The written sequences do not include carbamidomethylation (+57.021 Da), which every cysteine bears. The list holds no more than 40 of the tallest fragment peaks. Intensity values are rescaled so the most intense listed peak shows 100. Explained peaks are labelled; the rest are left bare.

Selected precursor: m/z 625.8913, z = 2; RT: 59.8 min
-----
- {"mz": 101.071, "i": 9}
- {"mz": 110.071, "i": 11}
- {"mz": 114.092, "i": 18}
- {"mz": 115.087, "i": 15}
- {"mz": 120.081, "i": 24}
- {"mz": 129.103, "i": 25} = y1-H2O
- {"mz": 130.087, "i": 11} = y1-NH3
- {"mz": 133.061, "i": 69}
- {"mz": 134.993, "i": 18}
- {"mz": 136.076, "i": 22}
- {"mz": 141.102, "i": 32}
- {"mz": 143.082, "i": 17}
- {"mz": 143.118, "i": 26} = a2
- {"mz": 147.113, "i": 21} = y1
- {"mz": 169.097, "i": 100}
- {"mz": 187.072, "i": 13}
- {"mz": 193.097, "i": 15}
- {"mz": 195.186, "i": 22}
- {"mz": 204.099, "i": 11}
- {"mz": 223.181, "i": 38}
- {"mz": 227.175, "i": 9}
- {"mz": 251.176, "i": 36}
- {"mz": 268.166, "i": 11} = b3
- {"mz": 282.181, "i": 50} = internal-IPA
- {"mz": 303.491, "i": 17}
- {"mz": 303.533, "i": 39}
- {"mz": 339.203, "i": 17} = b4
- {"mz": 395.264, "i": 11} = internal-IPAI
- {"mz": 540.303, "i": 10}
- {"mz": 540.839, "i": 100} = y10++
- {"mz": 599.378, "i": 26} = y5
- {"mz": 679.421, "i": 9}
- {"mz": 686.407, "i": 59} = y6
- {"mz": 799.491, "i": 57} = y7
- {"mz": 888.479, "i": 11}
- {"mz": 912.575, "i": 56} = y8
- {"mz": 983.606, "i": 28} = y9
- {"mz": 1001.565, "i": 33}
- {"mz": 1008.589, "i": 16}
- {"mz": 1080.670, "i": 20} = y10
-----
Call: GIPAILSPELLK [99%]
Elemental formula: C59H103N13O16 | Calculated mass: 1249.7646 Da | Bond coverage: 7 of 11 | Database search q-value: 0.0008 | Source protein: RbsD/FucU domain-containing protein (KB449_25410, A0ABT6TNC4) | Location: 4-15 | Precursor neutral mass: 1249.768 Da | Order not fixed by the main ion series: G1-I2, P8-L11

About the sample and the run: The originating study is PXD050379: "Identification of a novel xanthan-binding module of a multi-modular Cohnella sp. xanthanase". Sample source (organism): Cohnella sp. Proteolysis was carried out with trypsin. Instrument: Q Exactive HF; fragmentation: HCD.